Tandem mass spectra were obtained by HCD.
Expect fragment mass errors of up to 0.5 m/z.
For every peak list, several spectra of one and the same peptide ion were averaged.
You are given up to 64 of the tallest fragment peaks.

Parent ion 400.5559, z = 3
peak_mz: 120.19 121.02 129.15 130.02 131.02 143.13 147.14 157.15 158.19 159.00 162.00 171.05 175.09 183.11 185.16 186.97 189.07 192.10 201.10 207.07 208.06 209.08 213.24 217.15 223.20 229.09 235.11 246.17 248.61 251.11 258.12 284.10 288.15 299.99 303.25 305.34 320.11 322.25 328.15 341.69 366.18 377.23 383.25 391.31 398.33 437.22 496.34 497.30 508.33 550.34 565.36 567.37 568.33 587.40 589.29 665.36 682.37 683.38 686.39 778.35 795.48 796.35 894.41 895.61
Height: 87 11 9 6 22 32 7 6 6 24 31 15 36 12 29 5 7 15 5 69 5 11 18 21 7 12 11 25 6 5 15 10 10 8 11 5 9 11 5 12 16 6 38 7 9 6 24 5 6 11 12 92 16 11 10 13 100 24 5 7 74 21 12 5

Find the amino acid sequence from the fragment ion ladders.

The neutral mass calculated from the precursor m/z 400.5559 and charge 3+ is 1198.646 Da.

Reading from the C-terminal end, the y series starts at water plus a proton (19.018):
y1 175.09: +156.07 = R
y2 246.17: +71.08 = A
y3 383.25: +137.08 = H
y4 496.34: +113.09 = L/I
y5 567.37: +71.03 = A
y6 682.37: +115.00 = D
y7 795.48: +113.11 = L/I
y8 894.41: +98.93 = V
The whole peptide (MH+) lies 305.24 above the last y ion, matching an open gap

Reading, N- to C-terminus: <305.24>VLDALHAR (unresolved stretches are given as masses). L = Leu or Ile.

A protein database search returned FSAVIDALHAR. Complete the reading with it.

305.24 Da is FSA, whose residues add up to 305.138.
Whole peptide: calculated 1198.646 Da, measured 1198.646.

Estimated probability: 99%
Interpreted peaks:
120.19: imm F
157.15: y1-H2O
158.19: y1-NH3
175.09: y1
192.10: y3++
207.07: a2
217.15: b2-H2O
235.11: b2
246.17: y2
248.61: y4++
284.10: y5++
288.15: b3-H2O
341.69: y6++
366.18: y3-NH3
377.23: a4
383.25: y3
398.33: y7++
496.34: y4
497.30: y4 M+1
550.34: y5-NH3
567.37: y5
568.33: y5 M+1
665.36: y6-NH3
682.37: y6
683.38: y6 M+1
686.39: b7-H2O
795.48: y7
796.35: y7 M+1
894.41: y8
895.61: y8 M+1